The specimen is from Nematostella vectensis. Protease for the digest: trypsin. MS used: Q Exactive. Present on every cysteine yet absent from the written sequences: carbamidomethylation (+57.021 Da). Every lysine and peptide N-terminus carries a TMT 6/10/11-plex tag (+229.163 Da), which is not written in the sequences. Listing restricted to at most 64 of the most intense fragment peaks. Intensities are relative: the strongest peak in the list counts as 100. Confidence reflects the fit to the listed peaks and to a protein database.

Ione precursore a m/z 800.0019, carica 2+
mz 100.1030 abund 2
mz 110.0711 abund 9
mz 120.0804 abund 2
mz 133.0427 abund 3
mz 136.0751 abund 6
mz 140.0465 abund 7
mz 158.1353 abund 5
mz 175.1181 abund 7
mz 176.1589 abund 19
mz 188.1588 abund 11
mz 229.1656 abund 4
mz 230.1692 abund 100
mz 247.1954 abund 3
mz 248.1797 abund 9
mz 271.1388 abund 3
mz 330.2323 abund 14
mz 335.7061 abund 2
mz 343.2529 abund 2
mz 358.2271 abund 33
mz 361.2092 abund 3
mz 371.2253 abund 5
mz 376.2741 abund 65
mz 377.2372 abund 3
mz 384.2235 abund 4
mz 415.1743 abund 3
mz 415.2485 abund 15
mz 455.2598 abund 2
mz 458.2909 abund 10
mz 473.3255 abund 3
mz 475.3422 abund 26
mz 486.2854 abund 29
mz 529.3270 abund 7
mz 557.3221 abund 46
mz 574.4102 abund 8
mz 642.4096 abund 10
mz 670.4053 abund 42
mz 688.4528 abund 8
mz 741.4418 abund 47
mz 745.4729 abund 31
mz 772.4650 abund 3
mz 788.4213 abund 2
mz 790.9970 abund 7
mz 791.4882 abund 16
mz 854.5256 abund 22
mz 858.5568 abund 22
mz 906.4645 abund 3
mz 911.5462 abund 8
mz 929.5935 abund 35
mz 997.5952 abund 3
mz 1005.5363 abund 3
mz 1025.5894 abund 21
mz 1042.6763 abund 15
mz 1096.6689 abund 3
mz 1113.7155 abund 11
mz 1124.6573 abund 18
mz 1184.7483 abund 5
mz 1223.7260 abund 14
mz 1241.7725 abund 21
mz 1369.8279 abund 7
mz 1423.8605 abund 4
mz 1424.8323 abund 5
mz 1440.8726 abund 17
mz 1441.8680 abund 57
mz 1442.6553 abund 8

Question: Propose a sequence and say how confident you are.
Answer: QGAAIALGNVVK
Estimated confidence: 0.99

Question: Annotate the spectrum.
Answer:
  230.1692 intact tag
  271.1388 int(GNV)
  330.2323 a1
  358.2271 b1
  376.2741 y1
  384.2235 int(LGNV)
  415.2485 b2
  458.2909 a3
  475.3422 y2
  486.2854 b3
  529.3270 a4
  557.3221 b4
  574.4102 y3
  642.4096 a5
  670.4053 b5
  688.4528 y4
  741.4418 b6
  745.4729 y5
  790.9970 parent-H2O++
  791.4882 parent-NH3++
  854.5256 b7
  858.5568 y6
  911.5462 b8
  929.5935 y7
  997.5952 a9
  1025.5894 b9
  1042.6763 y8
  1096.6689 a10
  1113.7155 y9
  1124.6573 b10
  1184.7483 y10
  1223.7260 b11
  1241.7725 y11

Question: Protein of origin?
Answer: Uncharacterized protein (NEMVEDRAFT_v1g222046, A7T431), residues 371 to 382.

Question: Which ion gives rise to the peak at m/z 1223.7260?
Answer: m/z 1223.7260 is due to b11, that is, the first 11 residues (QGAAIALGNVV), charge 1+.

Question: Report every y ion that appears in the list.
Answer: y1, y2, y3, y4, y5, y6, y7, y8, y9, y10 and y11.

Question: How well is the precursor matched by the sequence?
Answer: The calculated m/z is 800.0033, so the error is -1.8 ppm.